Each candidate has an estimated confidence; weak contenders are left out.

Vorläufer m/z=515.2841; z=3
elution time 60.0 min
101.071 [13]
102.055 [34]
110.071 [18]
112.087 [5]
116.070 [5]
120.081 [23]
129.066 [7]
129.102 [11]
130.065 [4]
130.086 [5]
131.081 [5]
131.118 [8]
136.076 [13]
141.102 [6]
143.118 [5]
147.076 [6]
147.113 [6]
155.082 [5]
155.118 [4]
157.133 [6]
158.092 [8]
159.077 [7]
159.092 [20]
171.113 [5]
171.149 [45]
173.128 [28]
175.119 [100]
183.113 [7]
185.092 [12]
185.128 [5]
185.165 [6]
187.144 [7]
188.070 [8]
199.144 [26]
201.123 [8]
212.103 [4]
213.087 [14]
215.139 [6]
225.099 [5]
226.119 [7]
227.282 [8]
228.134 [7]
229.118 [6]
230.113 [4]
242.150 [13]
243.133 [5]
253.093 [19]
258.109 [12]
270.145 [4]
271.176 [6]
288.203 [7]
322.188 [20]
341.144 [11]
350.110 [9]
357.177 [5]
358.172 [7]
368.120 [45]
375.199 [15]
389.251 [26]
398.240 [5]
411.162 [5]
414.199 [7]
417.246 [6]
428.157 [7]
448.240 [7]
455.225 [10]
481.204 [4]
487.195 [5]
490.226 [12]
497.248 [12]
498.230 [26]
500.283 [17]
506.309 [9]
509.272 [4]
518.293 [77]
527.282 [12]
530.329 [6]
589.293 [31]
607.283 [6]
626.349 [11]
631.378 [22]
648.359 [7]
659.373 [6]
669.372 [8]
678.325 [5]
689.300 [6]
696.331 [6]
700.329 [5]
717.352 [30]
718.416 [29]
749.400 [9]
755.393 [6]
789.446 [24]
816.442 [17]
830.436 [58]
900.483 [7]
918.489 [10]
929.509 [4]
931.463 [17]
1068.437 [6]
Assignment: LGVQEVEASIETLR
Chance of being right: 0.99
Modified residues: none
Elemental formula: C66H114N18O24
Calculated mass: 1542.8253 Da
Error: +3.3 ppm
Explained intensity: 34%
Neutral mass: 1542.830 Da
Residues whose order the peaks leave open: L1-G2, V3-Q4
Fragment assignments:
101.071,immonium Q
102.055,immonium E
112.087,immonium R-17
143.118,a2
158.092,y1-17
171.113,b2
175.119,y1
271.176,y2-17
288.203,y2
357.177,int. VQE
389.251,y3
398.240,b4
414.199,int. GVQE
500.283,y4-18
518.293,y4
527.282,b5
626.349,b6
631.378,y5
718.416,y6
755.393,b7
789.446,y7
900.483,y8-18
918.489,y8

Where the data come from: Protease: trypsin. The experiment used HCD for fragmentation.